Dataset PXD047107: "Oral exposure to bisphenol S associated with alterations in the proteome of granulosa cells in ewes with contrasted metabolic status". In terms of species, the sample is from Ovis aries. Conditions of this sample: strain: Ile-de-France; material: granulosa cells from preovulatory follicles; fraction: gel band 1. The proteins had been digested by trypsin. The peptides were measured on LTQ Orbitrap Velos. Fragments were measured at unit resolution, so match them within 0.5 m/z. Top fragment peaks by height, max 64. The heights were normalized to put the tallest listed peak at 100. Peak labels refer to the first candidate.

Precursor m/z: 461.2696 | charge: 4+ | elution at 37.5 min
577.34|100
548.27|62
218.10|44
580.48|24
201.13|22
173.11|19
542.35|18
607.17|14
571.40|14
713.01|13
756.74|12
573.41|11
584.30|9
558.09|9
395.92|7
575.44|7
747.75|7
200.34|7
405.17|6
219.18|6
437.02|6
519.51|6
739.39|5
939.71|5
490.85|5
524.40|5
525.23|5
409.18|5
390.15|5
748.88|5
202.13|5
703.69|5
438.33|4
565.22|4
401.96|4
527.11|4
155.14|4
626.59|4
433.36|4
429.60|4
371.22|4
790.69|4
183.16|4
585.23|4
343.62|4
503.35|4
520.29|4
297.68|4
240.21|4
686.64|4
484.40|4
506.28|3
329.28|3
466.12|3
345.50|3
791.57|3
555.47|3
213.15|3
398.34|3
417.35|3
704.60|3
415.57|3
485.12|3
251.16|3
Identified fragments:
| m/z | ion |
|---|---|
| 218.10 | y2 |
| 575.44 | y5 |
| 607.17 | y11^2+ |
| 548.27 | y15^3+ |
| 577.34 | y16^3+ |
| 201.13 | b2 |
| 939.71 | b9 |
| 329.28 | y3-18 |
| 183.16 | b2-18 |
| 173.11 | a2 |
| 542.35 | y15-18^3+ or b15^3+ |
| 571.40 | y16-18^3+ or y16-17^3+ |
What it could be: {"LSATEKPVLLSKDIEAK": 0.99}
Modified residues: none
Monoisotopic mass: 1841.0510 Da
Intensity explained: 53%
Cleavages seen: 6 of 16
Order not shown by the fragments: A3-K6, P7-L9, L10-K12, D13-E15, A16-K17